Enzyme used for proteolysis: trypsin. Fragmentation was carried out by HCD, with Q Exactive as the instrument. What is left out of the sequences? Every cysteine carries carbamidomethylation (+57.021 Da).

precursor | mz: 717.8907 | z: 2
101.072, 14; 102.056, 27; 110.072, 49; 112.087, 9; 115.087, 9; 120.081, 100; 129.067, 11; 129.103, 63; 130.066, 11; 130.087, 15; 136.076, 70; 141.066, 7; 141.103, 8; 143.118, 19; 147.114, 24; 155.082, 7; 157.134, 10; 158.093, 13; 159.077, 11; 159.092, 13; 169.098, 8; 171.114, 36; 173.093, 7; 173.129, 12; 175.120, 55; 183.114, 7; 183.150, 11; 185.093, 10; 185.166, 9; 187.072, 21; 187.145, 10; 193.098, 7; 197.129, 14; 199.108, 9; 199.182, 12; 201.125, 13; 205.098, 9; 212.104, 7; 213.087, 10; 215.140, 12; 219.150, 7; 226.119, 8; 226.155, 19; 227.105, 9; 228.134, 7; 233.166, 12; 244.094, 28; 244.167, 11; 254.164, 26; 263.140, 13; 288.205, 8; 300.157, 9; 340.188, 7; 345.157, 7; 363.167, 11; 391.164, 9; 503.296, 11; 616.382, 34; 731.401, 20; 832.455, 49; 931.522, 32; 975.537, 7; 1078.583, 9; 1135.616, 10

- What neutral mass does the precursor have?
  1433.767 Da. Working: subtract the proton mass 1.00728 from the m/z, then multiply by 2.

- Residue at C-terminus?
  Arginine, R.

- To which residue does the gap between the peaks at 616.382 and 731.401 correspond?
  The match is aspartate (D): gap 115.019, residue mass 115.027.

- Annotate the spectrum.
  120.081 is immonium F, 175.120 is y1, 832.455 is y7, 171.114 is b2, 616.382 is y5, 931.522 is y8, 244.094 is internal GEG, 102.056 is immonium E, 731.401 is y6, 143.118 is a2, 101.072 is immonium Q, 158.093 is y1-NH3, 503.296 is y4, 1135.616 is y10, 300.157 is b3, 391.164 is internal GEGF, 112.087 is immonium R-NH3, 288.205 is y2

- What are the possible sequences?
  IGEGFVTDLSQLR (99%)